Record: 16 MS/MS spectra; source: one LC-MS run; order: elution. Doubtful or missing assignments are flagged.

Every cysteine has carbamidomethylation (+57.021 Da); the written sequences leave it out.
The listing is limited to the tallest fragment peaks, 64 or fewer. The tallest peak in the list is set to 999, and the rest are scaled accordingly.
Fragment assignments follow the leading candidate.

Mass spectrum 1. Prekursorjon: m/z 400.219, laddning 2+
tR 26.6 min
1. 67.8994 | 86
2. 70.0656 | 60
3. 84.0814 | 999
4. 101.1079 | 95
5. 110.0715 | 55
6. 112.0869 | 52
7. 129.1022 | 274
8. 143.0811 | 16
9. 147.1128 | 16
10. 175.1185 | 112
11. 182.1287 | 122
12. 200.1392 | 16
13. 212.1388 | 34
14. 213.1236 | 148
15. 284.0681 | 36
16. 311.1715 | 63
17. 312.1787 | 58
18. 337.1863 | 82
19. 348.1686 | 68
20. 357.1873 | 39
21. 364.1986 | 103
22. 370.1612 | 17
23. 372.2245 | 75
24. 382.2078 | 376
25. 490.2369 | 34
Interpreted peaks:
147.1128 y1
143.0811 b2
311.1715 b4
382.2078 b5
129.1022 y1-H2O
364.1986 b5-H2O
70.0656 imm. P
84.0814 imm. K-NH3
101.1079 imm. K
Possible identities:
- AAAPAAAEK [50%]

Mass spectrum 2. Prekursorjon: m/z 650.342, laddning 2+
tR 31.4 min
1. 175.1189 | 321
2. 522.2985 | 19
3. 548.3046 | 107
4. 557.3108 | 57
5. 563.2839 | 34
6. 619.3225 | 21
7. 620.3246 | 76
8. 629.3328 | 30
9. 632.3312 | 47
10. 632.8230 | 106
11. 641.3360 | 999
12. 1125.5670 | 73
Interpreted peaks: no ion series assigned
Possible identities: unknown

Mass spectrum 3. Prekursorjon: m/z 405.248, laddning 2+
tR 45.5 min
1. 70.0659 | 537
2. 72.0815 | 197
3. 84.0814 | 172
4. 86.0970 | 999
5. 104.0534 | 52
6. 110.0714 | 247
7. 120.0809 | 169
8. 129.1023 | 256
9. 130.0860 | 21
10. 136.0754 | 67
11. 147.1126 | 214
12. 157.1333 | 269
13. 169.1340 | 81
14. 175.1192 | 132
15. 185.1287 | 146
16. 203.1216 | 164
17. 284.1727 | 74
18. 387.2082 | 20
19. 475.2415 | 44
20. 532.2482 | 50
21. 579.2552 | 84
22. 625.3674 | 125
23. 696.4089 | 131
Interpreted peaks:
147.1126 y1
284.1727 y2
625.3674 y5
696.4089 y6
185.1287 b2
129.1023 y1-H2O
130.0860 y1-NH3
157.1333 a2
72.0815 imm. V
84.0814 imm. K-NH3
86.0970 imm. L/I
110.0714 imm. H
Possible identities:
- LAEVLHK [80%]

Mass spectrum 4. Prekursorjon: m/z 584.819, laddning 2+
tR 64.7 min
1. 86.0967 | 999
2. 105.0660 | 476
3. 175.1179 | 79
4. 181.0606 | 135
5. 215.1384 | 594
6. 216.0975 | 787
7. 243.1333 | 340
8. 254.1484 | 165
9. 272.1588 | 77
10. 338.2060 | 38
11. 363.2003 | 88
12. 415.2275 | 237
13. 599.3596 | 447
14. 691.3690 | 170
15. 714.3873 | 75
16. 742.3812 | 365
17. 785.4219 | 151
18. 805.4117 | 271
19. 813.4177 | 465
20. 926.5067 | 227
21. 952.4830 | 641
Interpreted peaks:
415.2275 y4
742.3812 y8
813.4177 y9
926.5067 y10
243.1333 b2
338.2060 b3-H2O
215.1384 a2
254.1484 int. VGP
86.0967 imm. L/I
Possible identities:
- EIIAGNGVGPNK [90%]
Share of listed intensity explained: 50%
Species: Pseudomonas putida
Residues the ladder does not order: E1-I2, G5-V8, G9-K12
Probably mixed in: SQFNSQITSR, 2+, precursor 584.29. Ions: y1 175.1179, b2 216.0975, y3 363.2003, y6 691.3690, y7 805.4117, y8 952.4830

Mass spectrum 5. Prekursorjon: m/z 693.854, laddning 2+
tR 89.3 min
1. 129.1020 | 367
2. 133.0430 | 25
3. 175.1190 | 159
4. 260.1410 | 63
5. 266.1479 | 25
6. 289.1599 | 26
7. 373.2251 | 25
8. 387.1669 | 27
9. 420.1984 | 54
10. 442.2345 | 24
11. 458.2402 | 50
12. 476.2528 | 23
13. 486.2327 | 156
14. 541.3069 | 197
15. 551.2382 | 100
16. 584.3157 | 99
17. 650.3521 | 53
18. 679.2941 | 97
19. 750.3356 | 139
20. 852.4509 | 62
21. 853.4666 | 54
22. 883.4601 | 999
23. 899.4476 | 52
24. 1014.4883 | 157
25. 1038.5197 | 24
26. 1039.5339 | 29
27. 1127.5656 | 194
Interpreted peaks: no ion series assigned
Possible identities: no confident match

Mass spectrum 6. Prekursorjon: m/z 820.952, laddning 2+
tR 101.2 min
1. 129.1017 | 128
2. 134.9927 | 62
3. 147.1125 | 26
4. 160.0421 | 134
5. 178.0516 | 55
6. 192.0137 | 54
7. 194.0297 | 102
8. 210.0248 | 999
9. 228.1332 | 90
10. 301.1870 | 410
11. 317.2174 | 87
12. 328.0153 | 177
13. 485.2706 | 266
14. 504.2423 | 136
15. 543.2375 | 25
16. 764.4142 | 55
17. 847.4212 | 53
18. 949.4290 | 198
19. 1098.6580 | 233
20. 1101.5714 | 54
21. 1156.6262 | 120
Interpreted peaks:
147.1125 y1
301.1870 y3
485.2706 y5
1098.6580 y10
764.4142 y14++
228.1332 b2
543.2375 b5
1156.6262 b10
129.1017 y1-H2O
Possible identities:
- INAEDPKKFIPSPGK [90%]
Share of listed intensity explained: 39%
Species: Pseudomonas putida
Residues the ladder does not order: A3-D5, P6-I10, P11-S12, P13-G14

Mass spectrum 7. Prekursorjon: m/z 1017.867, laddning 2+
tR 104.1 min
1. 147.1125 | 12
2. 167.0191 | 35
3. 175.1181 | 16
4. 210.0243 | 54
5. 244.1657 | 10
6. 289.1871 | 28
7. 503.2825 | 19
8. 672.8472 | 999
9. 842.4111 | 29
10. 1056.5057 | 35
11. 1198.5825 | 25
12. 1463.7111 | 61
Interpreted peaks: no ion series assigned
Possible identities: no peptide assigned

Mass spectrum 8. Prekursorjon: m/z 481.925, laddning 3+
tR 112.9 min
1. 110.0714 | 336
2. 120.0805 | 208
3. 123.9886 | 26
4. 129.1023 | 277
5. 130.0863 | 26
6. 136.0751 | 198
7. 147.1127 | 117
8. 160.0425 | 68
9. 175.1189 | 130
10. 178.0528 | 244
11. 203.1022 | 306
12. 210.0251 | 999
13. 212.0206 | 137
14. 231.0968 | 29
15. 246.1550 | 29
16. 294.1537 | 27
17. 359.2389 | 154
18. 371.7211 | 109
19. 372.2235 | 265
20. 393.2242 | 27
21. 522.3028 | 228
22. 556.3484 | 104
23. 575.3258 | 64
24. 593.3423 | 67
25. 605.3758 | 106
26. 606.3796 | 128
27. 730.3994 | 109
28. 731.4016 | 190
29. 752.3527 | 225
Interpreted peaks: no ion series assigned
Possible identities: not identified

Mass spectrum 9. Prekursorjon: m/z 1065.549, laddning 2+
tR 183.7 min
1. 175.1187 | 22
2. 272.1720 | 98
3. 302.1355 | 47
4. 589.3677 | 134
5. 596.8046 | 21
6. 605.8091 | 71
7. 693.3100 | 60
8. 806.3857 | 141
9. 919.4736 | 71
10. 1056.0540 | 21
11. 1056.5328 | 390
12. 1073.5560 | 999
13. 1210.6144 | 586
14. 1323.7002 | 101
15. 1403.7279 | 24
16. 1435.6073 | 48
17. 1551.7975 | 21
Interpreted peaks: no ion series assigned
Possible identities: unidentified
Seems to contain ions of: VSDLYDLIHPNASDTLTVR, 2+, precursor 1065.05. Ions: y1 175.1187, b3 302.1355, y5 589.3677, b6 693.3100, b8 919.4736, b9 1056.5328, y10 1073.5560, y11 1210.6144, y12 1323.7002

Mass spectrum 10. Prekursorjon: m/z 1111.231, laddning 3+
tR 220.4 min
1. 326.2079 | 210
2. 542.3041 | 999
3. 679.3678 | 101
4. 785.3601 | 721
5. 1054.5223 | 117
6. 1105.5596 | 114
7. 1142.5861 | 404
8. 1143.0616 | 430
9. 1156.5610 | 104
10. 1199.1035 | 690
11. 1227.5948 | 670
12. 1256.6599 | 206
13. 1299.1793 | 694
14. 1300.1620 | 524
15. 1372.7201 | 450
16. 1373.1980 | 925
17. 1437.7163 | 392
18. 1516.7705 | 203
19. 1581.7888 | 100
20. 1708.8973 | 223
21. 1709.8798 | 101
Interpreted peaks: no ion series assigned
Possible identities: unassigned

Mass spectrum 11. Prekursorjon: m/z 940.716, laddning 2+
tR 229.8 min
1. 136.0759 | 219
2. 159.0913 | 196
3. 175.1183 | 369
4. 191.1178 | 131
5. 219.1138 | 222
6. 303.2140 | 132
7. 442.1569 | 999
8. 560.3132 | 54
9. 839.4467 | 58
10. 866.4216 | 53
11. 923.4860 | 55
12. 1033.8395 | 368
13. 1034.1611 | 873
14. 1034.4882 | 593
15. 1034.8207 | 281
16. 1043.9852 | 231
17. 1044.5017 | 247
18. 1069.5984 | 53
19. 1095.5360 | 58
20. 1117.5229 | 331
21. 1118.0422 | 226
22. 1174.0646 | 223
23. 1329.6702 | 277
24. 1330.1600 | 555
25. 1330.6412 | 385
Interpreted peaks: no ion series assigned
Possible identities: not identified

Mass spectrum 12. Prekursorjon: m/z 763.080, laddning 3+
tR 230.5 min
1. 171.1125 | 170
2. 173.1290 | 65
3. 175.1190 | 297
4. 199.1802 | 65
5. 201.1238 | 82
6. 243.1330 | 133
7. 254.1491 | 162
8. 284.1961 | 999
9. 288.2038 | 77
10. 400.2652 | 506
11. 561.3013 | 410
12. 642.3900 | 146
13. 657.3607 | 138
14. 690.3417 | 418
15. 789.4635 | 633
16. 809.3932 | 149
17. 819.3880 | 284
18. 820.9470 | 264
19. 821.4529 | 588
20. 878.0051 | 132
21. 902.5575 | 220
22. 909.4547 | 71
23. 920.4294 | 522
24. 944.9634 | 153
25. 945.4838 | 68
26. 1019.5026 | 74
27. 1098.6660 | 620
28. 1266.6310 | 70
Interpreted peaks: no ion series assigned
Possible identities: unassigned

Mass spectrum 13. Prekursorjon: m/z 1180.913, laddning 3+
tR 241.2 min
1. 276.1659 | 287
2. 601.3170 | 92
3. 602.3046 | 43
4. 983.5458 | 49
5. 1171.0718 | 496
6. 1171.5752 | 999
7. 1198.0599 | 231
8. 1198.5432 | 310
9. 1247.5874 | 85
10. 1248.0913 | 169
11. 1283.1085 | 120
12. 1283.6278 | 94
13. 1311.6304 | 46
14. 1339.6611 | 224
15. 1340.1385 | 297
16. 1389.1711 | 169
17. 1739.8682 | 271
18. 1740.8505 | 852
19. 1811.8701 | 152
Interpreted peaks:
276.1659 y2
1198.0599 y22++
1247.5874 y23++
1283.1085 y24++
1339.6611 y25++
1389.1711 b27++
1171.5752 y9-H2O
1248.0913 y23++ isotope
Possible identities:
- TLGYDTLVIAVGSNTNDFGTLGAAQHCLFLDTR [60%]

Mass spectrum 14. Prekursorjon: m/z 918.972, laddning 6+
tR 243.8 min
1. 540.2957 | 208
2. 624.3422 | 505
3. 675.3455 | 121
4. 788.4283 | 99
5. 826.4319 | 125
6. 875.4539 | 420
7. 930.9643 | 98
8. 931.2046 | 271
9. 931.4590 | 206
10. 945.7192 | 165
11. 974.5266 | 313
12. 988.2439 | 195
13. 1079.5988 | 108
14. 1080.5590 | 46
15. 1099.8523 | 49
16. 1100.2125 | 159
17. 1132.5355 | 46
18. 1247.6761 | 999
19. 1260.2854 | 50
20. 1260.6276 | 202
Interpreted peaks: no ion series assigned
Possible identities: no reliable match

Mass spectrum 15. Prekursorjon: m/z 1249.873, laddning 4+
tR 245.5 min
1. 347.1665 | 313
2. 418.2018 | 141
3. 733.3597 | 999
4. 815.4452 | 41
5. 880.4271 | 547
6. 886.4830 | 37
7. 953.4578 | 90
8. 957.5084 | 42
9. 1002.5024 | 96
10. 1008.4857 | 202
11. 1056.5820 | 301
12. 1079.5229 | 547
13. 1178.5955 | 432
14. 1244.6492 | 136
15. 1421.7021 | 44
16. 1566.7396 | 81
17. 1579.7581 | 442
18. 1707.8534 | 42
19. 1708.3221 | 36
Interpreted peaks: no ion series assigned
Possible identities: no peptide assigned

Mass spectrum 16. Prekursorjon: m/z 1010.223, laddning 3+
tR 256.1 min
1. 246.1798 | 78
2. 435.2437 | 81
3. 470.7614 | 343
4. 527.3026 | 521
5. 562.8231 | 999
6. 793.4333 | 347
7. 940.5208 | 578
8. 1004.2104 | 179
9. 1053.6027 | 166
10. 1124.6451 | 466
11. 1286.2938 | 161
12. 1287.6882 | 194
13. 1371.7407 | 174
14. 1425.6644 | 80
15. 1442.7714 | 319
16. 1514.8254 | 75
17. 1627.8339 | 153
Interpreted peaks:
940.5208 b8
470.7614 b8++
1053.6027 b9
527.3026 b9++
1124.6451 b10
562.8231 b10++
1514.8254 b13
Possible identities:
- AM[Oxidation]TLTHRLLAFSRHQPLSPKPLDINR [10%]
- RIEAVTGAAALAYLNGAEEQLKEAAQLVK picked at isotope +1 [10%]
- RIEAVTGAAALAYLNAAEEQVKEAAQLVK picked at isotope +1 [5%]
- RIEAVTGAAALAYLNAAEEQLKEAANLVK picked at isotope +1 [5%]

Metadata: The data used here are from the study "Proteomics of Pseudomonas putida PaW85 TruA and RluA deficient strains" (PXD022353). Species: Pseudomonas putida KT2440. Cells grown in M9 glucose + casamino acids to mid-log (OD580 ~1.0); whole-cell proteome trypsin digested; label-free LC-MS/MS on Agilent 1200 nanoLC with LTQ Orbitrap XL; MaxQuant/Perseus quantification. Sample details: strain: PaW85 (KT2440 isogenic); material: whole cells; genotype: truA deletion; medium: M9 glucose + casamino acids; time: mid-log phase. Proteins were proteolysed with trypsin. The instrument used was LTQ Orbitrap XL.